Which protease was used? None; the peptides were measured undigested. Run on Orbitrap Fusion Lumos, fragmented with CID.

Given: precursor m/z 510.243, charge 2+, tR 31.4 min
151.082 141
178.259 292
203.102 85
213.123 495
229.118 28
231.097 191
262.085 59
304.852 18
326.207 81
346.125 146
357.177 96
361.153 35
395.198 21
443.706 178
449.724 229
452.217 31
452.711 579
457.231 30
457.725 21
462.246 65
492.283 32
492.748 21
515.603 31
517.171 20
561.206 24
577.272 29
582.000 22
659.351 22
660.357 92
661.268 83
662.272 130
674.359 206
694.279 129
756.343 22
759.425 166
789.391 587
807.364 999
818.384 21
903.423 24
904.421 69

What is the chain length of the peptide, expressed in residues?
9 residues long.

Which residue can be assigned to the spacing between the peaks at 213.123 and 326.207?
Measured gap 113.084 versus residue mass 113.084: a match to leucine or isoleucine (L/I).

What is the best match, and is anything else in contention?
TEDPNHLPP
Posterior probability: 99%

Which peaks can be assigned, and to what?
[(807.36, "b7"), (789.39, "y7"), (452.71, "b8(2+)"), (213.12, "y2"), (674.36, "y6"), (231.10, "b2"), (443.71, "b8-H2O(2+)"), (346.13, "b3"), (694.28, "b6"), (203.10, "a2"), (326.21, "y3"), (904.42, "b8"), (462.25, "int(PNHL)"), (395.20, "y7(2+)")]